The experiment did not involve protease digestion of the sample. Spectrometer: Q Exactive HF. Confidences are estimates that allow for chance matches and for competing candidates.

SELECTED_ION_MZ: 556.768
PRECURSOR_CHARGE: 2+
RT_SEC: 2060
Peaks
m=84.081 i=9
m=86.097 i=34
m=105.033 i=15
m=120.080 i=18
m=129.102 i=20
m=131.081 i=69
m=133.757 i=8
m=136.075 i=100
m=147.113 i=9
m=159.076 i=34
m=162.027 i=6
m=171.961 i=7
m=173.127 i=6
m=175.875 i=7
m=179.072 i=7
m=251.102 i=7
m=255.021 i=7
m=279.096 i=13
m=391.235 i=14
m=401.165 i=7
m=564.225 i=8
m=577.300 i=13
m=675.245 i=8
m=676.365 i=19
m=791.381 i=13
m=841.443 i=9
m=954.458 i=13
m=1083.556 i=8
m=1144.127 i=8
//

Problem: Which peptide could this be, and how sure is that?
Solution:
1) SAYDVADMLK (0.99)

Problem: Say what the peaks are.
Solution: Imm-K-NH3 = 84.081; Imm-L/I = 86.097; y1-H2O = 129.102; a2 = 131.081; Imm-Y = 136.075; y1 = 147.113; b2 = 159.076; int(YD-CO) = 251.102; int(YD) = 279.096; y3 = 391.235; int(DVAD) = 401.165; y5 = 577.300; y6 = 676.365; y8 = 954.458

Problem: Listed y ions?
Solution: y1, y3, y5, y6 and y8.

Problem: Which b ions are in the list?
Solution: b2.

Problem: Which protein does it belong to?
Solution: Rho GTPase-activating protein 7 (DLC1, Q96QB1), residues 1142 to 1151.